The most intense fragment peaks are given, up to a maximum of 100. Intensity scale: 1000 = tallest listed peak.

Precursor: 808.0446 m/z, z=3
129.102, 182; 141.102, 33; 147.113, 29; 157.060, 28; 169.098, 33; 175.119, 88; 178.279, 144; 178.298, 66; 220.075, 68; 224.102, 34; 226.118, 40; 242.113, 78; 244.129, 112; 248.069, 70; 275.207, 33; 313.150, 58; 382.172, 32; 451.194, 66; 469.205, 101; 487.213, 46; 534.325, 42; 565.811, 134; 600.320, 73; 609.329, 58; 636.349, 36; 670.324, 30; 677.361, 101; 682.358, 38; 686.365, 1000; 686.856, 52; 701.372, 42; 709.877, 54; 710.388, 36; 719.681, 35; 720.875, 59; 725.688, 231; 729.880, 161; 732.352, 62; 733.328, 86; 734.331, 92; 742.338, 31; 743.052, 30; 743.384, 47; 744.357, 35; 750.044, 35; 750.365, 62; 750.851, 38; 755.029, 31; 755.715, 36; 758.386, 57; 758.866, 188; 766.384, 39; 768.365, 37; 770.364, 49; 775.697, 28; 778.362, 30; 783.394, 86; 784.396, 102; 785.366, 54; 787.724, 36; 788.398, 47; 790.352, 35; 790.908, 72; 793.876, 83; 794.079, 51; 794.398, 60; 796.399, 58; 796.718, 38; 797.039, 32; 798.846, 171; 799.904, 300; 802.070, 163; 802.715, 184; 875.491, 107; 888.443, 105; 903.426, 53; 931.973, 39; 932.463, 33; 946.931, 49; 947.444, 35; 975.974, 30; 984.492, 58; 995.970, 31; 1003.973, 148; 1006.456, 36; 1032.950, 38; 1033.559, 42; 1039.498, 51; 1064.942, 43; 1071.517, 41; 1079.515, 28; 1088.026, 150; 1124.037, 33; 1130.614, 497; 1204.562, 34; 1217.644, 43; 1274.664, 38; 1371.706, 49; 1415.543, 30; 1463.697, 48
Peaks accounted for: 175.119 = y1 +R, 984.492 = y10, 1071.517 = y11 +S, 1463.697 = y15, 732.352 = y15²⁺, 796.399 = y16²⁺ +K, 888.443 = y18²⁺ +PS, 1039.498 = y22²⁺, 1088.026 = y23²⁺ +P, 725.688 = y23³⁺, 248.069 = b2 +C[Carbamidomethyl]S, 1079.515 = y23-NH3²⁺, 220.075 = a2
Interpretation: C[Carbamidomethyl]SPAGSSPSKPGHTSSSSGLHSPGR (prob. 90%)
Mods: carbamidomethylation on C1
Formula: C97H156N34O37S
Monoisotopic mass: 2421.1091 Da
Error: +1.2 ppm
Share of listed intensity explained: 13%
Backbone bonds with an ion: 8 of 24
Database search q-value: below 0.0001
Protein: Ankyrin repeat and LEM domain-containing protein 2 (Ankle2, Q6P1H6)
Measured neutral mass: 2421.112 Da

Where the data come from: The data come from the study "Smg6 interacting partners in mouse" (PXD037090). The analysed material came from Mus musculus. Sample conditions: material: chromatoid body from testis; genotype: Smg6 germ-cell conditional knockout (Ngn3-Cre); extract: DDX4 immunoprecipitation (chromatoid body isolation). Proteolysis was carried out with trypsin. Measured on LTQ Orbitrap Elite (HCD).